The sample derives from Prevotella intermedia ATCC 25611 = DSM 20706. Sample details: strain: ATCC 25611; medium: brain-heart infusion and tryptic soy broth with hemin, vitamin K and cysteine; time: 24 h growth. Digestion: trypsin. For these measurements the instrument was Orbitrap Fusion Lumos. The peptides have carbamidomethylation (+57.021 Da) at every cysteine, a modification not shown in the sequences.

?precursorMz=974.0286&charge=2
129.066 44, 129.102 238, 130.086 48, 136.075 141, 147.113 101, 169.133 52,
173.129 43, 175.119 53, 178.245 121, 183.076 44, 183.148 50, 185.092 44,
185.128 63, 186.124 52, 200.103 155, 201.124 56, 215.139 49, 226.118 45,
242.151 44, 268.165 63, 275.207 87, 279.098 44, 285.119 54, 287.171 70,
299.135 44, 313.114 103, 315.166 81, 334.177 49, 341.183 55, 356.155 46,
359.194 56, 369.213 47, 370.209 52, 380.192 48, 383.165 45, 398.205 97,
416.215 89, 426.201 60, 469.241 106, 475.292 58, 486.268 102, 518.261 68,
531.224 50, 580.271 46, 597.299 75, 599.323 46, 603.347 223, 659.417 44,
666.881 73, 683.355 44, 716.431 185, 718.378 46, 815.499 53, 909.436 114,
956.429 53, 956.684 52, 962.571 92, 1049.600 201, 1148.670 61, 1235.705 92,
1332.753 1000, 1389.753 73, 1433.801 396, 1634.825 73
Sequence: AQGSGITPSVSFVLGAAEKK (prob. 99%)
Monoisotopic mass: 1946.0473 Da
Matched intensity: 61%
Cleavages seen: 13 of 19
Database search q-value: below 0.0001
Precursor neutral mass: 1946.043 Da
Annotated peaks: 129.066 = internal GA | 129.102 = y1-H2O | 130.086 = y1-NH3 | 147.113 = y1 | 183.076 = b2-NH3 | 185.092 = internal PS | 200.103 = b2 | 215.139 = internal IT | 242.151 = internal LGA | 275.207 = y2 | 315.166 = internal GSGI | 334.177 = internal VSF | 359.194 = internal SGIT | 369.213 = internal GITP | 383.165 = b5-H2O | 475.292 = y4 | 518.261 = internal PSVSF | 597.299 = b7-H2O | 603.347 = y6 | 666.881 = y13++ | 716.431 = y7 | 815.499 = y8 | 962.571 = y9 | 1049.600 = y10 | 1148.670 = y11 | 1235.705 = y12 | 1332.753 = y13 | 1433.801 = y14